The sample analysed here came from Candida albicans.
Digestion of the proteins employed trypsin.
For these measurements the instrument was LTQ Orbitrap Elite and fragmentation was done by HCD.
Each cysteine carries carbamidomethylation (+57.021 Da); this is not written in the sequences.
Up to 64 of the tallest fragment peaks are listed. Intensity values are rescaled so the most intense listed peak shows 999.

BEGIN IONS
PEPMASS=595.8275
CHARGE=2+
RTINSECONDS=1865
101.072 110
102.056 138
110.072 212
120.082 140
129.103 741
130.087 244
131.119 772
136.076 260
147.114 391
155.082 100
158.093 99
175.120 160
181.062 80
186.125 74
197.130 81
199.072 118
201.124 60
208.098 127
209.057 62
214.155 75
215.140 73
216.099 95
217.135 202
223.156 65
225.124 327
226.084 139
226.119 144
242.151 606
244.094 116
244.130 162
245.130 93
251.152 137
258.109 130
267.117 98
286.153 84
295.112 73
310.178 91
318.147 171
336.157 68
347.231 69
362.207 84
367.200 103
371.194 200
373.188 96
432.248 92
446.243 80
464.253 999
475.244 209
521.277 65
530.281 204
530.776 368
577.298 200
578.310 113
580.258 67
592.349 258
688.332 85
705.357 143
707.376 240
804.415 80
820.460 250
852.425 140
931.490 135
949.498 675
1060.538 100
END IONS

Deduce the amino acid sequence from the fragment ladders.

A precursor at m/z 595.8275 with charge 2+ means a neutral mass of 1189.640 Da.

Start at 19.018 (water plus a proton) and follow the y series from the C-terminus:
y1 147.114: +128.096 = K
y2 310.178: +163.064 = Y
y3 367.200: +57.022 = G
y4 464.253: +97.053 = P
y5 592.349: +128.096 = K
y6 707.376: +115.027 = D
y7 820.460: +113.084 = L/I
y8 949.498: +129.038 = E
Interval from the last y ion to the full peptide (MH+): 241.15 = a gap that could be L/I + Q

b ladder from the N-terminus, baseline proton = 1.007:
b2 242.151: +241.144 = a gap that could be L/I + Q
b3 371.194: +129.043 = E

So far the sequence reads <241.144>ELDKPGYK, with masses in place of the unread parts. Read L as L or I.

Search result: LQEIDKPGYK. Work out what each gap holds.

241.144 Da is LQ, whose residues add up to 241.143.
The whole peptide comes to 1189.634 Da, against 1189.640 measured.

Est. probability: 99%
Ions assigned: immonium Q 101.072 | immonium E 102.056 | y1-H2O 129.103 | y1-NH3 130.087 | immonium Y 136.076 | y1 147.114 | internal PG 155.082 | a2 214.155 | b2-NH3 225.124 | b2 242.151 | internal DK 244.130 | internal QE 258.109 | y2 310.178 | internal PGY 318.147 | y3 367.200 | b3 371.194 | y4-H2O 446.243 | y4 464.253 | y9-H2O 2+ 530.281 | y9-NH3 2+ 530.776 | y5 592.349 | y6 707.376 | y7 820.460 | y8-H2O 931.490 | y8 949.498 | y9-NH3 1060.538